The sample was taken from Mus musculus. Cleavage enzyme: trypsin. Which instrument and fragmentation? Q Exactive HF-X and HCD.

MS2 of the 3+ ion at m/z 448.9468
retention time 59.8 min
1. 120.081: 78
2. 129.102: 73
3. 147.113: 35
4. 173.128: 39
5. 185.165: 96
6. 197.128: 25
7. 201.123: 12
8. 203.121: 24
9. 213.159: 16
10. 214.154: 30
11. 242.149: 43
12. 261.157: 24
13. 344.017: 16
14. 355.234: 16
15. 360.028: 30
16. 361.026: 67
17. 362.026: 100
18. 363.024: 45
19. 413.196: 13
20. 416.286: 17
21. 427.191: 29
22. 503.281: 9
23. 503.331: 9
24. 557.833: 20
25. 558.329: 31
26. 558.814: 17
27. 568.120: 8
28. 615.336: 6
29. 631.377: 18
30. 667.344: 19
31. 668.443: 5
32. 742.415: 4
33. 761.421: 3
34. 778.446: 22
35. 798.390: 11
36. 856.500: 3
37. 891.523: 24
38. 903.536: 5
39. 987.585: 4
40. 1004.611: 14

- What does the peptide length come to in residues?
  Its length is 11 residues.

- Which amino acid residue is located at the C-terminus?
  Lysine, symbol K.

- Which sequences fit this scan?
  #1 VIQLLFKEINK [0.99]

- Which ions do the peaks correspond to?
  147.113: y1 +K | 261.157: y2 +N | 503.281: y4 +EI | 631.377: y5 +K | 778.446: y6 +F | 891.523: y7 +L | 1004.611: y8 +L | 213.159: b2 +VI | 129.102: y1-H2O | 761.421: y6-NH3 | 987.585: y8-NH3 | 557.833: y9-H2O++ | 558.329: y9-NH3++ | 185.165: a2 | 355.234: internal IQL | 120.081: immonium F

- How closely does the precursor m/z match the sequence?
  From the calculated m/z, 448.9465, an error of +0.7 ppm follows.

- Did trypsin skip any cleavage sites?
  Number missed: 1, directly after K7.